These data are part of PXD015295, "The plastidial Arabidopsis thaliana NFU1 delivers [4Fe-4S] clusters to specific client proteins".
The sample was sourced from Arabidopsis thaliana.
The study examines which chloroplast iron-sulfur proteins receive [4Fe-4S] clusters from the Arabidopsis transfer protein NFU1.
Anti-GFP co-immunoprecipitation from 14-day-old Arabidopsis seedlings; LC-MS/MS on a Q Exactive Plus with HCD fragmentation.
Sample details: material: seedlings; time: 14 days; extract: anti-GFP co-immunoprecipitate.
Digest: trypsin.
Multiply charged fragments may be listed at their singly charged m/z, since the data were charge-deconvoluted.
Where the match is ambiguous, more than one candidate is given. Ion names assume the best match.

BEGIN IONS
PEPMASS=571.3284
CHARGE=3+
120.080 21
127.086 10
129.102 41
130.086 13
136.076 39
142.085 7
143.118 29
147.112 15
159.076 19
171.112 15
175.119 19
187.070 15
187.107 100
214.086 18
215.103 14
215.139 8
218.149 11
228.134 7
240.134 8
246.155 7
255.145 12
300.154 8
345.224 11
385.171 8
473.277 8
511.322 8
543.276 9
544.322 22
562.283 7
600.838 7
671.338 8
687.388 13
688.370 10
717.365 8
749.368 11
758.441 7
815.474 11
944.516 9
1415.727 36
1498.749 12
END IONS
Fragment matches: 143.118: a2, 544.322: y5, 175.119: y1, 171.112: b2, 345.224: y3, 815.474: y8, 944.516: y9, 473.277: y4, 300.154: b3, 228.134: internal VAG, 600.838: y12++, 246.155: y2
Likeliest peptide: AVELVAGKESAIAQVAR
Chance of being right: 99%
Other possibilities: none
Mods: none
Formula: C74H130N22O24
Theoretical neutral mass: 1710.9628 Da
Error: +0.3 ppm
Explained intensity: 24%
Measured neutral mass: 1710.963 Da